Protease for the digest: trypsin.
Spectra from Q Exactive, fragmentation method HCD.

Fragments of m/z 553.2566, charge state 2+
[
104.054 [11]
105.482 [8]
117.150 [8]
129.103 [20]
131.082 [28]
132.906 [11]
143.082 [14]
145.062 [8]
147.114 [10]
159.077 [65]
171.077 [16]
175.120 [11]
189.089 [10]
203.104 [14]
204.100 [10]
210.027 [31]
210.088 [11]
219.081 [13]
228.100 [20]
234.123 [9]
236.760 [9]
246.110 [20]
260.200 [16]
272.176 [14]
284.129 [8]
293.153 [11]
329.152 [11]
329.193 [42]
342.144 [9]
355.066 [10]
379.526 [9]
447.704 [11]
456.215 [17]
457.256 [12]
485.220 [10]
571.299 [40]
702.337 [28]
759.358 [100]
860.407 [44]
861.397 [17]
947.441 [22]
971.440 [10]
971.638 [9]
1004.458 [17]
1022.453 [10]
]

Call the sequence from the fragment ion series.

The neutral mass of the precursor (m/z 553.2566, 2+) is 1104.499 Da.

The y ladder begins at 19.018 (water plus a proton) and is read from the C-terminus:
y1 175.120: +156.102 = R
y2 272.176: +97.056 = P
y3 329.193: +57.017 = G
y4 457.256: +128.063 = Q
y5 571.299: +114.043 = N
y6 702.337: +131.038 = M
y7 759.358: +57.021 = G
y8 860.407: +101.049 = T
y9 947.441: +87.034 = S
y10 1004.458: +57.017 = G
Final y -> MH+: 101.05 = T

b ions, from the N-terminus, starting at a proton (1.007):
b2 159.077: +158.070 = maybe A + S, or G + T; order not shown
b3 246.110: +87.033 = S

Record: peptide TGSTGMNQGPR, matched; mass 1104.498 Da, calculated.

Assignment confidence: confident
Fragment ions: 104.054 [M immonium], 131.082 [a2], 145.062 [internal-GS], 159.077 [b2], 171.077 [internal-ST-H2O], 175.120 [y1], 189.089 [internal-ST], 228.100 [b3-H2O], 246.110 [b3], 272.176 [y2], 329.193 [y3], 457.256 [y4], 571.299 [y5], 702.337 [y6], 759.358 [y7], 860.407 [y8], 947.441 [y9], 1004.458 [y10]